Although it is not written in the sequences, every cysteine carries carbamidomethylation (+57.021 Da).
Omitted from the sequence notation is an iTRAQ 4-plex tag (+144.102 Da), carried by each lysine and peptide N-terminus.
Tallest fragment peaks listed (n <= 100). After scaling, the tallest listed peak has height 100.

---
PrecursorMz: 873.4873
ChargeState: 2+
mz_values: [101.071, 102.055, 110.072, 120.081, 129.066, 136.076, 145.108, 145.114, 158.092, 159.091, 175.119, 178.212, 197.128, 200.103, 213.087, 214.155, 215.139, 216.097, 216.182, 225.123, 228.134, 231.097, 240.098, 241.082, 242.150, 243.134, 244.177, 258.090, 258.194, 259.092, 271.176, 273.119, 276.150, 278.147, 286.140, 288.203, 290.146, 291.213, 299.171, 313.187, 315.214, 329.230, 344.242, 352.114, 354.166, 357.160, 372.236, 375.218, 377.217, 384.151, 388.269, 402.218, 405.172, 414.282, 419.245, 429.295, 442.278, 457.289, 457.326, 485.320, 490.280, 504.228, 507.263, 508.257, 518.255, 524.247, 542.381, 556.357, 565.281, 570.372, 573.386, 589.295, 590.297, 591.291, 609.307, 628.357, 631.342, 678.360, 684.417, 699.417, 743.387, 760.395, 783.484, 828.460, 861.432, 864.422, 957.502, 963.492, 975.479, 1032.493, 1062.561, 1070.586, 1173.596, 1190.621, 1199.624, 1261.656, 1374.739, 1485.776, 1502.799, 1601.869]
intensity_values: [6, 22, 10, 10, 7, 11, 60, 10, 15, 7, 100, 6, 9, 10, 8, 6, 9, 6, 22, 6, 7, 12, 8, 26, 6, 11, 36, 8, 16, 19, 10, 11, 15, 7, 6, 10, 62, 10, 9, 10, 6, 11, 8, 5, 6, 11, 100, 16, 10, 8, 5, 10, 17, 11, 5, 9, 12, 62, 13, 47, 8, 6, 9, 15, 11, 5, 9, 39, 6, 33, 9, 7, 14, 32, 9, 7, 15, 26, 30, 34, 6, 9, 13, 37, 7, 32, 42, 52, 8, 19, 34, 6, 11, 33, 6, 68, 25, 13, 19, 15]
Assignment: VQIAQVVGESTAMLR, almost certain
Share of listed intensity explained: 52%; Backbone bonds with an ion: 12 of 14; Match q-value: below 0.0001; From protein: 7-methylguanosine phosphate-specific 5'-nucleotidase (Nt5c3b, Q3UFY7); Position in protein: 121-135; Neutral mass: 1744.960 Da; Order not fixed by the main ion series: G8-E9, S10-T11
Fragment matches:
- y(1)+, 175.119
- y(2)+, 288.203
- y(3)+, 419.245
- y(4)+, 490.280
- y(6)+, 678.360
- y(8)+, 864.422
- y(9)+, 963.492
- y(10)+, 1062.561
- y(11)+, 1190.621
- y(12)+, 1261.656
- y(13)+, 1374.739
- y(14)+, 1502.799
- b(1)+, 244.177
- b(2)+, 372.236
- b(3)+, 485.320
- b(4)+, 556.357
- b(5)+, 684.417
- b(6)+, 783.484
- y(1)-NH3+, 158.092
- y(2)-NH3+, 271.176
- y(3)-NH3+, 402.218
- y(11)-NH3+, 1173.596
- y(14)-NH3+, 1485.776
- y(14)-NH3++, 743.387
- a(1)+, 216.182
- a(2)+, 344.242
- a(3)+, 457.326
- int(AQ), 200.103
- int(QI-CO), 214.155
- int(QV), 228.134
- int(QI), 242.150
- int(VGE), 286.140
- int(AQV), 299.171
- int(QIA), 313.187
- Imm-Q, 101.071
- Imm-E, 102.055
- cleaved tag, 145.108

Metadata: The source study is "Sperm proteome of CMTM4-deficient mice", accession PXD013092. Derived from Mus musculus. Sample conditions: material: sperm; itraq mix: Cmtm4 knockout and wild type. The proteins had been digested by trypsin. What were the spectra measured on? Q Exactive.